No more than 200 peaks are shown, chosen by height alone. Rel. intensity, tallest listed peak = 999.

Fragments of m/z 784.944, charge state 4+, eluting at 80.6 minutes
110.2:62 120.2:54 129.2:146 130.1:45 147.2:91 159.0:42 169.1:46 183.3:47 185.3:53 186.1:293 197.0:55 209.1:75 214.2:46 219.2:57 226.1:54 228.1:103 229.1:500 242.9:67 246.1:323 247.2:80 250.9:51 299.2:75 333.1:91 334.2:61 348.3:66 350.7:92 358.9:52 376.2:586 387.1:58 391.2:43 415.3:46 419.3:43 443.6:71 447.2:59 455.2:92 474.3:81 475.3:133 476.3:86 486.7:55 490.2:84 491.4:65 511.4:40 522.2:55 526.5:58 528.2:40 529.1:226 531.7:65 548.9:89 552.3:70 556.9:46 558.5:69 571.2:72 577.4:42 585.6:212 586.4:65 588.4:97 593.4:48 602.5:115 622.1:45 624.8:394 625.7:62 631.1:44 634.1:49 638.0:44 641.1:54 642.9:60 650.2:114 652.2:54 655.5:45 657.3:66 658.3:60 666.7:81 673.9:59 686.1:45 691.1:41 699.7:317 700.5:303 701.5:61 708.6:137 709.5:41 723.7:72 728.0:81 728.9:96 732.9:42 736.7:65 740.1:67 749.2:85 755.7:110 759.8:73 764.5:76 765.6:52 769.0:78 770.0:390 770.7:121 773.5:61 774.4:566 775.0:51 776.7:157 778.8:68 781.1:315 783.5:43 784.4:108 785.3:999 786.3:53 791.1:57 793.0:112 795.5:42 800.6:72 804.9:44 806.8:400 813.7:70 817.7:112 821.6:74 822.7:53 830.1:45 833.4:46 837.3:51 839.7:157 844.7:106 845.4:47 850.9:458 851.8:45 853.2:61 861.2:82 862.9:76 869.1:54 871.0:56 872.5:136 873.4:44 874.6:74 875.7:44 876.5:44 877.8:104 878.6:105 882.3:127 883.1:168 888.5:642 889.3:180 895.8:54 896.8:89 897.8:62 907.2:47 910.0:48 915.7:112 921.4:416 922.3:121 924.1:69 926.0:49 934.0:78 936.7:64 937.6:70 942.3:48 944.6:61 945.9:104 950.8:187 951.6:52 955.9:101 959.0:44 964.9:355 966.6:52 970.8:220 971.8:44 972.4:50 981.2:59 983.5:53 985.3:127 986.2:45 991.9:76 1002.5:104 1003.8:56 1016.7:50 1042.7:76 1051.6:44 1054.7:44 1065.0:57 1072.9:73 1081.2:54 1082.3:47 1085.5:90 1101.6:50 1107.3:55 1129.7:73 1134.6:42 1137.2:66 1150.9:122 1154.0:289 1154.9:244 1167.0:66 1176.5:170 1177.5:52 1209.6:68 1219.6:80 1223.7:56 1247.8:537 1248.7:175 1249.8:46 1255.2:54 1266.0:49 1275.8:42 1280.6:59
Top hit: [+43.0058]-GQFVLNQPIKTLGLHTVPVTLHPEVEVK
Confidence in the match: fairly high
Modifications: carbamylation on the N-terminus
Elemental formula: C144H234N38O40
Theoretical neutral mass: 3135.7445 Da
Bond coverage: 12 of 27
Organism: Methylorubrum extorquens
Order not fixed by the main ion series: G1-Q2, N6-Q7, P8-L14, H15-V17, P18-V19, T20-L21, H22-E24, V25-E26
Assigned peaks: 888.5 [y24+++ or b24+++], 376.2 [b3], 1247.8 [y11], 229.1 [b2], 850.9 [y23+++], 921.4 [y25+++], 770.0 [y21+++], 964.9 [b26+++], 246.1 [y2], 1154.0 [y21++], 529.1 [y14+++], 1248.7 [y11 13C], 475.3 [b4], 985.3 [y18++ or b18-H2O++], 1150.9 [b21++ or y10], 793.0 [y14++], 588.4 [b5], 147.2 [y1], 474.3 [y4], 348.3 [a3], 110.2 [Imm-H], 120.2 [Imm-F], 1051.6 [y9], 419.3 [y7++]

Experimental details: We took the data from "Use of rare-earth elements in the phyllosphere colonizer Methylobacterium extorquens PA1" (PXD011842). Sampled organism(s): Methylorubrum extorquens PA1. Sample details: strain: PA1; material: bacterial cells. The digest was prepared with trypsin. Instrument used: Orbitrap Fusion. Fragmentation used: HCD. Fragment tolerance: 0.5 m/z.